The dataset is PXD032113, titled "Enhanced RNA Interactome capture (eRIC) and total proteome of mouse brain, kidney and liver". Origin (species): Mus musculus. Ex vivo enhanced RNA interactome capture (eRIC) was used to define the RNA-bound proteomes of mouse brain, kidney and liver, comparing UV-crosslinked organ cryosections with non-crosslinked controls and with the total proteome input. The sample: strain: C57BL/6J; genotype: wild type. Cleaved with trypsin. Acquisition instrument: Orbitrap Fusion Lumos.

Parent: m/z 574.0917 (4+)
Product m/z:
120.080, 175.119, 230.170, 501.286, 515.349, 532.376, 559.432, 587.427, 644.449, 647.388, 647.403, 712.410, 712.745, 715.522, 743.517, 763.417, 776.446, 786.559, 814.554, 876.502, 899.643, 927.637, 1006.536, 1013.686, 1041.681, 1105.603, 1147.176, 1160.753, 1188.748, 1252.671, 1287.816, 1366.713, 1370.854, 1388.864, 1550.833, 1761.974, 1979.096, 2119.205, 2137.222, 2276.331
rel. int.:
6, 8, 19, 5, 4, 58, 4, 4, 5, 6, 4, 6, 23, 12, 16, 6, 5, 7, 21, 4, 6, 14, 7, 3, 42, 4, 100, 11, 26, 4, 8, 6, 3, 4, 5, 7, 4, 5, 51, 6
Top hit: [TMT6plex]-K[TMT6plex]GVAINFVTEEDK[TMT6plex]R
Chance of being right: 99%
Mods: a TMT 6/10/11-plex tag on the N-terminus, a TMT 6/10/11-plex tag on K1 and a TMT 6/10/11-plex tag on K13
Matched intensity: 78%
Bond coverage: 13 of 13
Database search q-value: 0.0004
From protein: Eukaryotic initiation factor 4A-II (Eif4a2, P10630)
Residues: 370-383
Protein's organism: Mus musculus
Residues whose order the peaks leave open: none
Fragment assignments: 120.08 imm(F), 175.12 y1, 230.17 intact tag, 515.35 y2-NH3, 532.38 y2, 559.43 a1, 587.43 b1, 644.45 b2, 647.40 y3, 715.52 a3, 743.52 b3, 776.45 y4, 786.56 a4, 814.55 b4, 899.64 a5, 927.64 b5, 1006.54 y6, 1013.69 a6, 1041.68 b6, 1105.60 y7, 1147.18 p²⁺, 1160.75 a7, 1188.75 b7, 1252.67 y8, 1287.82 b8, 1366.71 y9, 1370.85 b9-H2O, 1388.86 b9, 1550.83 y11, 1761.97 b12